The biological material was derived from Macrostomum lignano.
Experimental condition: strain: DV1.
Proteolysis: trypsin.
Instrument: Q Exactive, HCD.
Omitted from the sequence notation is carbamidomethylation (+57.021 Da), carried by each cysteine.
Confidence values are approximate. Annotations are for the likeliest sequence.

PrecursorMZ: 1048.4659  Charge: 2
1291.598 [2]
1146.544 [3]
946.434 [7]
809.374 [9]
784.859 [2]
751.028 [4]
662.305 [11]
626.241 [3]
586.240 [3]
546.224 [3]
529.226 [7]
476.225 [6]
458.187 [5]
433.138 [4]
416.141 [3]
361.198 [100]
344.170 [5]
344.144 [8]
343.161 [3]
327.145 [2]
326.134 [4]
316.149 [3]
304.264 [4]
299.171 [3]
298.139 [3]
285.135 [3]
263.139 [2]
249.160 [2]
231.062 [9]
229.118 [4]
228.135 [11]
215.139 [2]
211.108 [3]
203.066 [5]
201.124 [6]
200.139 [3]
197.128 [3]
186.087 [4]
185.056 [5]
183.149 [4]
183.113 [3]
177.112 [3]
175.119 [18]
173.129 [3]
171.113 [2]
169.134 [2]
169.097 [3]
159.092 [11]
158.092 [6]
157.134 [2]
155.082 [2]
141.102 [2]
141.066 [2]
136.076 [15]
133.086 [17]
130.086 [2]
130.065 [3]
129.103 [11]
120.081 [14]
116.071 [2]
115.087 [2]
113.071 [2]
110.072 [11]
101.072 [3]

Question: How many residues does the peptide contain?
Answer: Residues: 18.

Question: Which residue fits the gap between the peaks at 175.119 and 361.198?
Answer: The residue mass of tryptophan (W) is 186.079, which matches the gap of 186.079.

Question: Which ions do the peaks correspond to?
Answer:
- 361.198: y2
- 175.119: y1
- 136.076: immonium Y
- 120.081: immonium F
- 110.072: immonium H
- 228.135: int(LN)
- 159.092: immonium W
- 662.305: y4
- 809.374: y5
- 231.062: b2
- 344.144: b3
- 946.434: y6
- 529.226: b5
- 158.092: y1-NH3
- 201.124: int(SL)
- 476.225: y3
- 458.187: b4
- 344.170: y2-NH3
- 203.066: a2
- 186.087: int(NA)
- 326.134: b3-H2O
- 229.118: int(DL)
- 343.161: int(DLN)
- 183.113: int(SL-H2O)
- 1146.544: y8
- 200.139: int(LN-CO)
- 586.240: int(HFWD)
- 285.135: int(HF)
- 316.149: a3
- 173.129: int(SL-CO)
- 299.171: int(LNA)
- 626.241: b7-NH3

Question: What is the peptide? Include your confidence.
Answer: DDLNAGGYGSSLHFWDWR
Probability: 99%

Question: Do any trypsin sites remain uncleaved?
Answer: None were missed.